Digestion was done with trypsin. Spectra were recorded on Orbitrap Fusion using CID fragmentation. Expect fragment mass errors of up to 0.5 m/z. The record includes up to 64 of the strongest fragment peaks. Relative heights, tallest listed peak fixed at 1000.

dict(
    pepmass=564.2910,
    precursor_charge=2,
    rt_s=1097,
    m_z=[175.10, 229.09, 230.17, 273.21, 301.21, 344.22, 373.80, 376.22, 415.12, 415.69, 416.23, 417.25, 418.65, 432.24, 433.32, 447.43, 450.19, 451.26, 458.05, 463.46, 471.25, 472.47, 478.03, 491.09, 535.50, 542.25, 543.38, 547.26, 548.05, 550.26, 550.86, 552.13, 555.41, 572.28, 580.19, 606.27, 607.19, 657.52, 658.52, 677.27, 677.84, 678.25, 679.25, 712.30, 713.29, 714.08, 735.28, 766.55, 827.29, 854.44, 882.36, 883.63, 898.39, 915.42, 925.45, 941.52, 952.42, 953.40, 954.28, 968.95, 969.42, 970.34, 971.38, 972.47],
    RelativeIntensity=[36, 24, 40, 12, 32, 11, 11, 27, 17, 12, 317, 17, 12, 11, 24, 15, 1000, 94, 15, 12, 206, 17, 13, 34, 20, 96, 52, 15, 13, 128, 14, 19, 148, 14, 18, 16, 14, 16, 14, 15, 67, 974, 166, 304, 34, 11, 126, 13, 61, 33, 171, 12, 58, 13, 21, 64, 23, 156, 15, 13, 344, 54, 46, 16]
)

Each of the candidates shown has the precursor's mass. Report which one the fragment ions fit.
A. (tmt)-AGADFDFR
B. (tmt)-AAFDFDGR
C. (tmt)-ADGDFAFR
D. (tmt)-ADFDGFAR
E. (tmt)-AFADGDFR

D, peptide (tmt)-ADFDGFAR. Count of matched b and y ions: 4 for A, 4 for B, 7 for C, 10 for D and 4 for E.

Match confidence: confident
Peaks accounted for:
175.10  y1
229.09  y2-NH3
301.21  b1
376.22  y3-NH3
416.23  b2
417.25  b2 M+1
450.19  y4
451.26  y4 M+1
555.41  prec-H2O++
678.25  b4
679.25  b4 M+1
712.30  y6
713.29  y6 M+1
735.28  b5
827.29  y7
854.44  a6
882.36  b6
925.45  a7
953.40  b7
954.28  b7 M+1